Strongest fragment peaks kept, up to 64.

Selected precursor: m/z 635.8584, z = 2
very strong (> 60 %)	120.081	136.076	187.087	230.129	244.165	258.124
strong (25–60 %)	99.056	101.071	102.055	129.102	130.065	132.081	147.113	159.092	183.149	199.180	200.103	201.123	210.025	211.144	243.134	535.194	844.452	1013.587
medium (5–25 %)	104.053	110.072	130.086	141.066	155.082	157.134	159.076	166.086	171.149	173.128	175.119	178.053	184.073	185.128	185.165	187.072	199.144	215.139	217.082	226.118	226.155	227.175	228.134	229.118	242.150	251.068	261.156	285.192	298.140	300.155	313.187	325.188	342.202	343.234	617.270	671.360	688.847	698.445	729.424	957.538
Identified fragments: y1 +K at 147.11, y2 +P at 244.17, y3 +V at 343.23, y6 +LEL at 698.45, y9 +SEV at 1013.59, b2 +AW at 258.12, y1-H2O at 129.10, y1-NH3 at 130.09, y2-H2O at 226.16, a2 at 230.13, int. EVL at 342.20, immonium E at 102.06, immonium W at 159.09
Ranked matches:
1. AWSEVLELVPK - secure
Mods: none; Calculated monoisotopic mass: 1269.6969 Da; Mass error: +4.2 ppm; Intensity explained: 29%; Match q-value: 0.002; From protein: Alpha-actinin (PLOB_00047588, A0ABN8PTB9); Protein's organism: Porites lobata; Precursor neutral mass: 1269.702 Da; Termini: one end was not made by the enzyme; Order taken from the database: A1-W2, S3-V5, L6-L8

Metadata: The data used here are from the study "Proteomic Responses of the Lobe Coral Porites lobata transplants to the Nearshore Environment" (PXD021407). Derived from Porites lobata. Digested with trypsin. Instrument: Q Exactive (fragmentation by HCD).